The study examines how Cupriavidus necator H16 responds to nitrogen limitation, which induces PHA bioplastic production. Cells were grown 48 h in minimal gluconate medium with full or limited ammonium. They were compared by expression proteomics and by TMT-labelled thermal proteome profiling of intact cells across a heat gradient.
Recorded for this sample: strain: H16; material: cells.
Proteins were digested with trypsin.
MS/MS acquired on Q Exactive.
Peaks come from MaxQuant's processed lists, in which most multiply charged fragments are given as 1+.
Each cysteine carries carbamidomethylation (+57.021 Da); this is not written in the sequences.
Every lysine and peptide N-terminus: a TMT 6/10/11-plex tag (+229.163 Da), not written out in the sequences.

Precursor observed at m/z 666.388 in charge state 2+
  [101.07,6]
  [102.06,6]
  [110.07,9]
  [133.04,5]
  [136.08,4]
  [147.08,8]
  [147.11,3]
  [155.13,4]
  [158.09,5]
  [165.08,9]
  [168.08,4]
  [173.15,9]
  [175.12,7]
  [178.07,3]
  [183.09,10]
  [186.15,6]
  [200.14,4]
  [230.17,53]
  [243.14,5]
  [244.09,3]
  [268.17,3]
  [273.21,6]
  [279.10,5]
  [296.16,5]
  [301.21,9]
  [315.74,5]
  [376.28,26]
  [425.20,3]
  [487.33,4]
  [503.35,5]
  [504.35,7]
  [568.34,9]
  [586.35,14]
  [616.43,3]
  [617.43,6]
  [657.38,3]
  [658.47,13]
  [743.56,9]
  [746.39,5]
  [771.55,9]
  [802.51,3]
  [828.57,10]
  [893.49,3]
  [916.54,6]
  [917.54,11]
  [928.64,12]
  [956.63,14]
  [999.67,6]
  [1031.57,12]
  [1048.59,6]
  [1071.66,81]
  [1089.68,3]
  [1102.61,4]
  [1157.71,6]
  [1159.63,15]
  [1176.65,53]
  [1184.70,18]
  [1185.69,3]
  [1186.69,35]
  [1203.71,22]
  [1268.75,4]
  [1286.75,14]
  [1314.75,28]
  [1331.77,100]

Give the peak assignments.
101.07: Q immonium | 147.08: y1 | 230.17: tag ion | 244.09: y2-NH3 | 273.21: a1 | 301.21: b1 | 657.38: parent-H2O(2+) | 658.47: b2 | 743.56: a3 | 771.55: b3 | 828.57: b4 | 928.64: a5 | 956.63: b5 | 1031.57: y7 | 1071.66: b6 | 1331.77: parent

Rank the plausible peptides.
- AKLGQDNQ, 0.99

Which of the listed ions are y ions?
y1 and y7.

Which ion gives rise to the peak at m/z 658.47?
That's b2 at m/z 658.47, in other words the first 2 residues (AK), charge 1+.

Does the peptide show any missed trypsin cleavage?
1, after K2.